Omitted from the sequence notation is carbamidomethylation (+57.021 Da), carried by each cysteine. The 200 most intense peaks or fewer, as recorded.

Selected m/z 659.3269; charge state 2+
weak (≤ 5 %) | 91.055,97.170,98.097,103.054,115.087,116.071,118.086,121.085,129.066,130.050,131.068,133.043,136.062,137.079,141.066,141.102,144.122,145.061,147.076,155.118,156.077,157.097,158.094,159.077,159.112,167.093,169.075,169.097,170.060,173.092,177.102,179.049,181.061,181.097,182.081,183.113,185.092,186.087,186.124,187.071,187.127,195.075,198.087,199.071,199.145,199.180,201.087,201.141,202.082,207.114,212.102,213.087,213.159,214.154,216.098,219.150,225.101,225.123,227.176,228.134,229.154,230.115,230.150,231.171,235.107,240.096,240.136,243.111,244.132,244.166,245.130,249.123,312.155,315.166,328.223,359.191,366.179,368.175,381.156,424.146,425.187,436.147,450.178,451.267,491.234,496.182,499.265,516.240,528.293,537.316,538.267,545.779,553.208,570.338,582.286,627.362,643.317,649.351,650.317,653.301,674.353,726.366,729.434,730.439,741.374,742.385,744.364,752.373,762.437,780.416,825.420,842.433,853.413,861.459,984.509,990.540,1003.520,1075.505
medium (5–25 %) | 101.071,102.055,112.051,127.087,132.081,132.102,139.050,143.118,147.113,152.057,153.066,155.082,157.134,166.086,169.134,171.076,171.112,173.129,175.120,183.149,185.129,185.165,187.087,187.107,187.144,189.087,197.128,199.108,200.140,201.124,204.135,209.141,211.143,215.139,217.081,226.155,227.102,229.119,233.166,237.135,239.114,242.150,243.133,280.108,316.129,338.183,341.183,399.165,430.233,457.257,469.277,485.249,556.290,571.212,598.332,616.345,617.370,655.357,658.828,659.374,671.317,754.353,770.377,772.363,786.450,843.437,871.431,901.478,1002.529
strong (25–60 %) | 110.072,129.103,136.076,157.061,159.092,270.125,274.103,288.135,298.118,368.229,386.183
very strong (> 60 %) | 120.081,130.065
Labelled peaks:
- 102.055: a(1)
- 110.072: H immonium
- 120.081: F immonium
- 121.085: F immonium 13C
- 132.102: y(1)
- 159.092: W immonium
- 213.159: y(2)-H2O
- 231.171: y(2)
- 274.103: internal-TDG
- 288.135: a(2)
- 298.118: b(2)-H2O
- 316.129: b(2)
- 338.183: internal-THV
- 368.229: y(3)
- 386.183: internal-FTH
- 399.165: b(3)-H2O
- 451.267: y(4)-H2O
- 469.277: y(4)
- 485.249: internal-FTHV
- 499.265: internal-LFTH
- 571.212: b(5)-H2O
- 598.332: y(5)-H2O
- 616.345: y(5)
- 650.317: precursor-H2O++
- 729.434: y(6)
- 786.450: y(7)
- 901.478: y(8)
- 984.509: y(9)-H2O
- 1002.529: y(9)
Possible identities:
* EWTDGLFTHVL, near certain, 99%
Mods: none | Formula: C62H88N14O18 | Matched intensity: 33% | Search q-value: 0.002 | Measured neutral mass: 1316.639 Da

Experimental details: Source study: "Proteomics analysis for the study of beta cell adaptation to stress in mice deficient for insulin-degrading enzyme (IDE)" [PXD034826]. Biological source: Mus musculus. Proteolytic enzyme: trypsin. The peptides were measured on timsTOF. Fragment peaks have been charge-reduced to 1+ wherever their charge could be determined.